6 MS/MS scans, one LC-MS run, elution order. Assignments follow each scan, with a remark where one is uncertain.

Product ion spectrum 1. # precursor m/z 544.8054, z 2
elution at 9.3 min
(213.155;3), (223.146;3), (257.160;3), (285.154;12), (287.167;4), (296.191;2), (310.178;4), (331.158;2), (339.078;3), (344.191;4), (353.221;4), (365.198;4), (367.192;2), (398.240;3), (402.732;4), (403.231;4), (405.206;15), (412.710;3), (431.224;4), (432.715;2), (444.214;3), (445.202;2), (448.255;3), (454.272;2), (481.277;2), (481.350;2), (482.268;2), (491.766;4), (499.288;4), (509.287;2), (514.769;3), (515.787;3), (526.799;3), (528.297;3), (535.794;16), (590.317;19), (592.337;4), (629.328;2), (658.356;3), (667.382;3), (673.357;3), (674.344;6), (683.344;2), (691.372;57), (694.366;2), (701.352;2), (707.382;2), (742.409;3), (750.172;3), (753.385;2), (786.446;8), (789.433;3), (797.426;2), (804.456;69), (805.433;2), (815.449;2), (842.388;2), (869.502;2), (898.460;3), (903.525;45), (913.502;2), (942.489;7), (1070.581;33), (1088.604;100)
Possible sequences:
1. ANVLTK[Carbamidomethyl]GSNK (confidence 0.70)
2. something unlisted (confidence 0.30)
Peak annotations:
(213.155;3) n/a, (223.146;3) n/a, (257.160;3) a3, (285.154;12) b3, (287.167;4) n/a, (296.191;2) n/a, (310.178;4) n/a, (331.158;2) y3-NH3, (339.078;3) n/a, (344.191;4) int(TK[Carbamidomethyl]G), (353.221;4) n/a, (365.198;4) n/a, (367.192;2) n/a, (398.240;3) b4, (402.732;4) y7^2, (403.231;4) n/a, (405.206;15) y4, (412.710;3) n/a, (431.224;4) int(TK[Carbamidomethyl]GS), (432.715;2) n/a, (444.214;3) n/a, (445.202;2) n/a, (448.255;3) n/a, (454.272;2) n/a, (481.277;2) b5-H2O, (481.350;2) n/a, (482.268;2) b5-NH3, (491.766;4) n/a, (499.288;4) b5, (509.287;2) y9^2, (514.769;3) n/a, (515.787;3) n/a, (526.799;3) n/a, (528.297;3) n/a, (535.794;16) p-H2O^2, (590.317;19) y5, (592.337;4) n/a, (629.328;2) n/a, (658.356;3) n/a, (667.382;3) b6-NH3, (673.357;3) y6-H2O, (674.344;6) y6-NH3, (683.344;2) n/a, (691.372;57) y6, (694.366;2) n/a, (701.352;2) n/a, (707.382;2) n/a, (742.409;3) n/a, (750.172;3) n/a, (753.385;2) n/a, (786.446;8) y7-H2O, (789.433;3) n/a, (797.426;2) n/a, (804.456;69) y7, (805.433;2) n/a, (815.449;2) n/a, (842.388;2) n/a, (869.502;2) n/a, (898.460;3) n/a, (903.525;45) y8, (913.502;2) n/a, (942.489;7) b9, (1070.581;33) n/a, (1088.604;100) p

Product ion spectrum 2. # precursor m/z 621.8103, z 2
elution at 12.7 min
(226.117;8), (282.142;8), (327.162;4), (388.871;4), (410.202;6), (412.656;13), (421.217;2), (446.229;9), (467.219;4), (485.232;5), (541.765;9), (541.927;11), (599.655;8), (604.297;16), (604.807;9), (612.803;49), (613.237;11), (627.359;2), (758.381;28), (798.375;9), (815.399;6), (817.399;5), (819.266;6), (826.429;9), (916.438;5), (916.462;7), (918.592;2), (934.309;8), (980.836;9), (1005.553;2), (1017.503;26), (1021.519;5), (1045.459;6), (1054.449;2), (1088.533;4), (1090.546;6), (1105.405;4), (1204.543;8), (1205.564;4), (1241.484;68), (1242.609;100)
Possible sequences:
1. [Carbamidomethyl]-PATTGPQDVSGR (confidence 0.35)
2. something unlisted (confidence 0.65)
Peak annotations:
(226.117;8) b2, (282.142;8) n/a, (327.162;4) b3, (388.871;4) n/a, (410.202;6) b4-H2O, (412.656;13) n/a, (421.217;2) n/a, (446.229;9) n/a, (467.219;4) b5-H2O, (485.232;5) b5, (541.765;9) n/a, (541.927;11) n/a, (599.655;8) n/a, (604.297;16) n/a, (604.807;9) n/a, (612.803;49) p-H2O^2, (613.237;11) n/a, (627.359;2) n/a, (758.381;28) y7, (798.375;9) y8-NH3, (815.399;6) y8, (817.399;5) n/a, (819.266;6) n/a, (826.429;9) n/a, (916.438;5) y9, (916.462;7) n/a, (918.592;2) n/a, (934.309;8) n/a, (980.836;9) n/a, (1005.553;2) n/a, (1017.503;26) y10, (1021.519;5) n/a, (1045.459;6) n/a, (1054.449;2) n/a, (1088.533;4) y11, (1090.546;6) n/a, (1105.405;4) n/a, (1204.543;8) n/a, (1205.564;4) n/a, (1241.484;68) n/a, (1242.609;100) p

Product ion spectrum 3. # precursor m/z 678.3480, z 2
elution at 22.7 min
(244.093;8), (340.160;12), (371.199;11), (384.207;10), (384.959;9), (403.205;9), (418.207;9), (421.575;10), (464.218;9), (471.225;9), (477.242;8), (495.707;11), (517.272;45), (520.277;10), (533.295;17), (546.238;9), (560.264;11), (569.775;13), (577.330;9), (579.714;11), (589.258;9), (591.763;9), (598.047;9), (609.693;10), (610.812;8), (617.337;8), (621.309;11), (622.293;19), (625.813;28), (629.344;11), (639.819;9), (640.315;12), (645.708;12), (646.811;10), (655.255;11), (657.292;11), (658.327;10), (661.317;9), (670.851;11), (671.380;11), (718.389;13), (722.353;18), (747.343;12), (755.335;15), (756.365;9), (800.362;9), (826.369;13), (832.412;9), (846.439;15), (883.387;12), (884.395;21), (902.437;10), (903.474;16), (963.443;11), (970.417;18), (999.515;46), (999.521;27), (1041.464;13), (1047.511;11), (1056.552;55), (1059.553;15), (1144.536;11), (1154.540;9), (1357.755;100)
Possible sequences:
1. ADIGPGGATVVNQ[Deamidated]R (confidence 0.45)
2. ADIGPGGATVVN[Deamidated]QR (confidence 0.20)
3. something unlisted (confidence 0.35)
Peak annotations (best match):
(244.093;8) n/a, (340.160;12) n/a, (371.199;11) n/a, (384.207;10) n/a, (384.959;9) n/a, (403.205;9) n/a, (418.207;9) y3, (421.575;10) n/a, (464.218;9) n/a, (471.225;9) n/a, (477.242;8) n/a, (495.707;11) n/a, (517.272;45) y4, (520.277;10) n/a, (533.295;17) n/a, (546.238;9) n/a, (560.264;11) n/a, (569.775;13) n/a, (577.330;9) n/a, (579.714;11) n/a, (589.258;9) n/a, (591.763;9) n/a, (598.047;9) n/a, (609.693;10) n/a, (610.812;8) n/a, (617.337;8) n/a, (621.309;11) b8-H2O, (622.293;19) n/a, (625.813;28) n/a, (629.344;11) n/a, (639.819;9) n/a, (640.315;12) n/a, (645.708;12) n/a, (646.811;10) n/a, (655.255;11) n/a, (657.292;11) n/a, (658.327;10) n/a, (661.317;9) n/a, (670.851;11) n/a, (671.380;11) n/a, (718.389;13) n/a, (722.353;18) b9-H2O, (747.343;12) n/a, (755.335;15) n/a, (756.365;9) n/a, (800.362;9) n/a, (826.369;13) n/a, (832.412;9) n/a, (846.439;15) n/a, (883.387;12) n/a, (884.395;21) n/a, (902.437;10) n/a, (903.474;16) n/a, (963.443;11) n/a, (970.417;18) n/a, (999.515;46) n/a, (999.521;27) y10, (1041.464;13) n/a, (1047.511;11) n/a, (1056.552;55) y11, (1059.553;15) n/a, (1144.536;11) n/a, (1154.540;9) n/a, (1357.755;100) n/a

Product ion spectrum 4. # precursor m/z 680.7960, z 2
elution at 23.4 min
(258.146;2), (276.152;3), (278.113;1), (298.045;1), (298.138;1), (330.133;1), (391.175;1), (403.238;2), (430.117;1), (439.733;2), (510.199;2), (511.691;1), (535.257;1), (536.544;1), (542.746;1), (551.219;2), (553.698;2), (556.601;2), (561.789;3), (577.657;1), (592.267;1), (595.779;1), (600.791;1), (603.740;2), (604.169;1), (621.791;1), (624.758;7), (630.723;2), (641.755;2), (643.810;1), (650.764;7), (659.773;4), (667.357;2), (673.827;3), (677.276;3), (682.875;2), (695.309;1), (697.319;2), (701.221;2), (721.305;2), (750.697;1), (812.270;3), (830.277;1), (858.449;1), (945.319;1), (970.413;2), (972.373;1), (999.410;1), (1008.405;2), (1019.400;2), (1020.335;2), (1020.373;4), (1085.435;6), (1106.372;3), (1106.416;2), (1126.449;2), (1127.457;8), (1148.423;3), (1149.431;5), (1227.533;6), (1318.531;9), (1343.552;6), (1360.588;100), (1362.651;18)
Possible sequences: no peptide assigned

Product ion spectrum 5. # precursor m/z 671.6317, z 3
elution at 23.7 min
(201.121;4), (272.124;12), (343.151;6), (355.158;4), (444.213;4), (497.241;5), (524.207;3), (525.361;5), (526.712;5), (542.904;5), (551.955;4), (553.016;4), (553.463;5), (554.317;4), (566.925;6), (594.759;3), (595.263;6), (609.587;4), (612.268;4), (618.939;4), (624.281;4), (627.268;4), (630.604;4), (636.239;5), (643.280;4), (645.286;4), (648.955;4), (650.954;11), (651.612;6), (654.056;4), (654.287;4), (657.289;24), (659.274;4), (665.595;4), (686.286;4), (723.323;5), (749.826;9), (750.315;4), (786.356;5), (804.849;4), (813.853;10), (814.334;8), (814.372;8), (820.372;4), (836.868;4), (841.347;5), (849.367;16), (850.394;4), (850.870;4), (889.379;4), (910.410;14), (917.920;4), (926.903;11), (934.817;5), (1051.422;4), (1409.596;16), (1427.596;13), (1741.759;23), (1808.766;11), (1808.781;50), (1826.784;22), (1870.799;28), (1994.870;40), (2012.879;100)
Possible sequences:
1. AAEATAAGAEHVGADDLYEK with an aluminium ion in place of three protons (+23.958 Da) (unlocalised) (confidence 0.40)
2. something unlisted (confidence 0.60)
Peak annotations:
(201.121;4) n/a, (272.124;12) b3, (343.151;6) n/a, (355.158;4) n/a, (444.213;4) b5, (497.241;5) b6-H2O, (524.207;3) n/a, (525.361;5) n/a, (526.712;5) n/a, (542.904;5) n/a, (551.955;4) n/a, (553.016;4) n/a, (553.463;5) n/a, (554.317;4) n/a, (566.925;6) n/a, (594.759;3) n/a, (595.263;6) n/a, (609.587;4) n/a, (612.268;4) n/a, (618.939;4) n/a, (624.281;4) n/a, (627.268;4) n/a, (630.604;4) n/a, (636.239;5) n/a, (643.280;4) n/a, (645.286;4) n/a, (648.955;4) n/a, (650.954;11) n/a, (651.612;6) n/a, (654.056;4) n/a, (654.287;4) n/a, (657.289;24) n/a, (659.274;4) n/a, (665.595;4) n/a, (686.286;4) n/a, (723.323;5) n/a, (749.826;9) y14^2, (750.315;4) n/a, (786.356;5) n/a, (804.849;4) n/a, (813.853;10) n/a, (814.334;8) n/a, (814.372;8) n/a, (820.372;4) n/a, (836.868;4) n/a, (841.347;5) n/a, (849.367;16) n/a, (850.394;4) n/a, (850.870;4) n/a, (889.379;4) n/a, (910.410;14) y8, (917.920;4) n/a, (926.903;11) y18-H2O^2, (934.817;5) n/a, (1051.422;4) n/a, (1409.596;16) y13-H2O, (1427.596;13) y13, (1741.759;23) y17, (1808.766;11) n/a, (1808.781;50) n/a, (1826.784;22) n/a, (1870.799;28) y18, (1994.870;40) n/a, (2012.879;100) p

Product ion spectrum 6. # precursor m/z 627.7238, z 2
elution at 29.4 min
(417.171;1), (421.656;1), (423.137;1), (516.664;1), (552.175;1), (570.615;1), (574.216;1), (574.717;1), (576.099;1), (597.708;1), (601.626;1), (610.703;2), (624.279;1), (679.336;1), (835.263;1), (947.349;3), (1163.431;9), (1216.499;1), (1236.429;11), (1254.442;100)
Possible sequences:
1. FC[Carbamidomethyl]DDFEVER + a calcium ion in place of two protons (+37.947 Da) (site open) (confidence 0.40)
2. something unlisted (confidence 0.60)
Peak annotations:
(417.171;1) n/a, (421.656;1) n/a, (423.137;1) b3, (516.664;1) n/a, (552.175;1) n/a, (570.615;1) n/a, (574.216;1) n/a, (574.717;1) n/a, (576.099;1) b4, (597.708;1) n/a, (601.626;1) n/a, (610.703;2) n/a, (624.279;1) n/a, (679.336;1) y5, (835.263;1) n/a, (947.349;3) y7, (1163.431;9) n/a, (1216.499;1) n/a, (1236.429;11) n/a, (1254.442;100) p

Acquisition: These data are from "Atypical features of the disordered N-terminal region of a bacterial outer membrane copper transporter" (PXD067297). The sample originates from Caulobacter vibrioides NA1000. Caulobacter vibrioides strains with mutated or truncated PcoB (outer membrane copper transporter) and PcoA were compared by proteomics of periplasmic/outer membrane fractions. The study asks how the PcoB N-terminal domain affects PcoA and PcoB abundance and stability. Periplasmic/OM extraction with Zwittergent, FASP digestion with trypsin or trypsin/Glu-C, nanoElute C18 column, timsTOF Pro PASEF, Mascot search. Sample details: strain: NA1000; medium: PYE. Enzyme: trypsin. The instrument used was timsTOF Pro.